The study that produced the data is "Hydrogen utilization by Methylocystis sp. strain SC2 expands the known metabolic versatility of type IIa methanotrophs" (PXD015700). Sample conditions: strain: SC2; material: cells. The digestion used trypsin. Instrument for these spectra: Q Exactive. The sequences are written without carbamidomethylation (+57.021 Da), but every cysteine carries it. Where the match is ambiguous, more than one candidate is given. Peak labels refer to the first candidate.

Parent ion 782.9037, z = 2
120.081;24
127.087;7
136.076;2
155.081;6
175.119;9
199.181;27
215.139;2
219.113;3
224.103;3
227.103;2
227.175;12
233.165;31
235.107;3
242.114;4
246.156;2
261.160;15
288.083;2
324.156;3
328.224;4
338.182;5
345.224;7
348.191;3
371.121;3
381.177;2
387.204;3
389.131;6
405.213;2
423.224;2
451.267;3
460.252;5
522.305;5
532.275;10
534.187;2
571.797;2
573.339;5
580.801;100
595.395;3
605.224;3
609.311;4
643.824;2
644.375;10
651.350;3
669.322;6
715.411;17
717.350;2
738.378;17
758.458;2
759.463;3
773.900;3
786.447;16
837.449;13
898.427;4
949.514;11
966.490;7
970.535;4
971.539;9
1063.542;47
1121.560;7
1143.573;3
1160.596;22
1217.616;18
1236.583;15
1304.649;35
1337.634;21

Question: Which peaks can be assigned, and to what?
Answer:
y1	175.119
y2	338.182
y3	451.267
y4	522.305
y5	651.350
y6	738.378
y7	837.449
y8	966.490
y9	1063.542
y9(2+)	532.275
y10	1160.596
y10(2+)	580.801
y11	1217.616
y11(2+)	609.311
y12	1304.649
b2	261.160
b3	348.191
b4	405.213
y10-NH3	1143.573
y10-H2O(2+)	571.797
y12-H2O(2+)	643.824
b4-H2O	387.204
a2	233.165
precursor-H2O(2+)	773.900
GP-CO internal	127.087
GP internal	155.081
SGP-H2O internal	224.103
PE internal	227.103
FS internal	235.107
SGP internal	242.114
PPE internal	324.156
GPPE internal	381.177
PPEV internal	423.224
imm F	120.081
imm Y	136.076

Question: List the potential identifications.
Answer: LFSGPPEVSEAIYR [99%]